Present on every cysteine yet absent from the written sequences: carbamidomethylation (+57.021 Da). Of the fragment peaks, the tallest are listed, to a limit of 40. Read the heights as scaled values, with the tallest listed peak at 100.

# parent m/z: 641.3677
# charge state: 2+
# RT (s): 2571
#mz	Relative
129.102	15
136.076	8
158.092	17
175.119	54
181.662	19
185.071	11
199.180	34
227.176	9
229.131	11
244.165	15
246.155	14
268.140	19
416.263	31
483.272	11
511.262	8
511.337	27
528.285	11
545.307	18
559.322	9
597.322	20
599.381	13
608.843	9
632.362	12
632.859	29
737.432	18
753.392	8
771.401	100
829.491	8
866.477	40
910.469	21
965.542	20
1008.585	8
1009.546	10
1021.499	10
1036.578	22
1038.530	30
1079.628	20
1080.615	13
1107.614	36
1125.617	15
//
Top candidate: LLQRPEEVAAR, near certain, 99%
Elemental formula: C55H96N18O17; Monoisotopic mass: 1280.7201 Da; Precursor error: +0.6 ppm; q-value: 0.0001; From protein: Small ribosomal subunit protein uS5 (rpsE, P9WH33); Residues: 177-187; Order taken from the database: Q3-R4, P5-E6
Fragment matches:
- 175.119: y1 +R
- 246.155: y2 +A
- 416.263: y4 +VA
- 545.307: y5 +E
- 771.401: y7 +PE
- 528.285: y9++ +QR
- 227.176: b2 +LL
- 511.337: b4 +QR
- 737.432: b6 +PE
- 866.477: b7 +E
- 965.542: b8 +V
- 483.272: b8++
- 1036.578: b9 +A
- 1107.614: b10 +A
- 158.092: y1-NH3
- 229.131: y2-NH3
- 753.392: y7-H2O
- 910.469: y8-NH3
- 1038.530: y9-NH3
- 199.180: a2
- 1008.585: a9
- 1079.628: a10
- 632.362: prec-H2O++
- 632.859: prec-NH3++
- 511.262: internal QRPE

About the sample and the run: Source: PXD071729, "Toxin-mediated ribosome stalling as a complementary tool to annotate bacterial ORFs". Sample source (organism): Mycobacterium tuberculosis H37Rv. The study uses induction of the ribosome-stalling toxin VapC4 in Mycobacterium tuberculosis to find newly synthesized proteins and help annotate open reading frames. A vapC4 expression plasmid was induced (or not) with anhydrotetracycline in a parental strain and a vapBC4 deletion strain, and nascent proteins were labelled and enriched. The digesting enzyme was trypsin. MS/MS acquired on Orbitrap Eclipse.